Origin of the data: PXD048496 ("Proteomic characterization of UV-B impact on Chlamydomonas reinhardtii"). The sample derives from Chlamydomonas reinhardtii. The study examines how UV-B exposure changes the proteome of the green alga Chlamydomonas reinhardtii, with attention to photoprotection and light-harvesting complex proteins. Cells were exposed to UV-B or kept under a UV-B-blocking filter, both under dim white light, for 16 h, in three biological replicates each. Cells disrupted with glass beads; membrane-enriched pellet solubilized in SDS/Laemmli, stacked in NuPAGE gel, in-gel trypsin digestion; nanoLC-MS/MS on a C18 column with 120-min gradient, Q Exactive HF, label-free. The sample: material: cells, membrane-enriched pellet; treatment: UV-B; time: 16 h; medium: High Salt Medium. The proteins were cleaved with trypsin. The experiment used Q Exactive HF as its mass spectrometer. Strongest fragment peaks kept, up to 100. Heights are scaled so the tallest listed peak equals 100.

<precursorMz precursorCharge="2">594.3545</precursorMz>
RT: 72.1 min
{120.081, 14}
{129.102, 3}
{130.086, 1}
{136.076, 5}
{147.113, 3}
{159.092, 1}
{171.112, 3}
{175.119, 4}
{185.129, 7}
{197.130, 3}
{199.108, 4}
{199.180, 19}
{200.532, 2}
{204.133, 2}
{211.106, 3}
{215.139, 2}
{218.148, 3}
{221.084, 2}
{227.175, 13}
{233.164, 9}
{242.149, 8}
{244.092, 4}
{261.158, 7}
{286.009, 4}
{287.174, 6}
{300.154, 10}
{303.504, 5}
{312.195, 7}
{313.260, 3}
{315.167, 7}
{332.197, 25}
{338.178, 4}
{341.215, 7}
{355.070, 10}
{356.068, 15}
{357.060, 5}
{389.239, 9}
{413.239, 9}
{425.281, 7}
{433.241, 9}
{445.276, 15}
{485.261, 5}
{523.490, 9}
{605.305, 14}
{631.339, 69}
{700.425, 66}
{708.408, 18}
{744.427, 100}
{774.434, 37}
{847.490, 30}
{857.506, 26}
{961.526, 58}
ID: LLNFPTILEK
Reliability: 98%
Not ruled out: none close
Modifications: none
Chemical formula: C57H94N12O15
Theoretical neutral mass: 1186.6962 Da
Precursor mass error: -1.4 ppm
Intensity explained: 31%
Cleavages seen: 5 of 9
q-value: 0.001
Source protein: ATPase ARSA2 (ARSA2, A8IXB8)
Residues: 153-162
Taxon: Chlamydomonas reinhardtii
Observed mass: 1186.694 Da
Fragment matches:
y1 147.113
y3 389.239
y6 700.425
y7 847.490
y8 961.526
b2 227.175
b3 341.215
y1-H2O 129.102
y1-NH3 130.086
a2 199.180
Imm-F 120.081
Probable second peptide in the scan: LAFLLGELQGK, 2+, precursor 594.85. Ions: b2 185.129, y2 204.133, b3 332.197, y4 445.276, y6 631.339, b7 744.427, y8 857.506